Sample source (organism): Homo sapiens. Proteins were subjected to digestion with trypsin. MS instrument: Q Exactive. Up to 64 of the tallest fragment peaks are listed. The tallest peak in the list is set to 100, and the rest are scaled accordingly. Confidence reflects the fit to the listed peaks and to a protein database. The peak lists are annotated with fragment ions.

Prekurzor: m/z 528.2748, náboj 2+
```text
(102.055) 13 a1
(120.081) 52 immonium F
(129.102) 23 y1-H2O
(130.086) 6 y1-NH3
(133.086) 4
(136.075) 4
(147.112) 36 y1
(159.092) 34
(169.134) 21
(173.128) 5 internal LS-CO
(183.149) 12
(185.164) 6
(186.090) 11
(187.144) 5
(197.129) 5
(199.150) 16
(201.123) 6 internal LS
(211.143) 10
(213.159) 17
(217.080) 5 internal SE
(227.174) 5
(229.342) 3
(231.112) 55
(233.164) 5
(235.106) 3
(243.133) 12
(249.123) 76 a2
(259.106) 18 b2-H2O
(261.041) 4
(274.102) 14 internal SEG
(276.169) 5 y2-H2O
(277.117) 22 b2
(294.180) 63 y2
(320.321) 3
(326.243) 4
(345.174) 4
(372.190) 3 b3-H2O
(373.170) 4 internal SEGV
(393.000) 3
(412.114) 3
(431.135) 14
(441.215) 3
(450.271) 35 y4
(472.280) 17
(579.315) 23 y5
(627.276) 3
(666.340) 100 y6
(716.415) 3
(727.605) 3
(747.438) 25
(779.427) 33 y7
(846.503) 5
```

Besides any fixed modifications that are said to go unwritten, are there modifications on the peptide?
No, none.

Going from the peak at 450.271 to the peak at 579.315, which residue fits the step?
It works out to 129.044, which fits glutamate (E) (residue mass 129.043).

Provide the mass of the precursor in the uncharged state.
Evaluating 2 × (m/z − 1.00728) gives 1054.535 Da.

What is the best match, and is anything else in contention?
{"EFLSEGVFK": "99%"}

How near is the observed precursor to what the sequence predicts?
Calculated m/z: 528.2740; error: +1.5 ppm.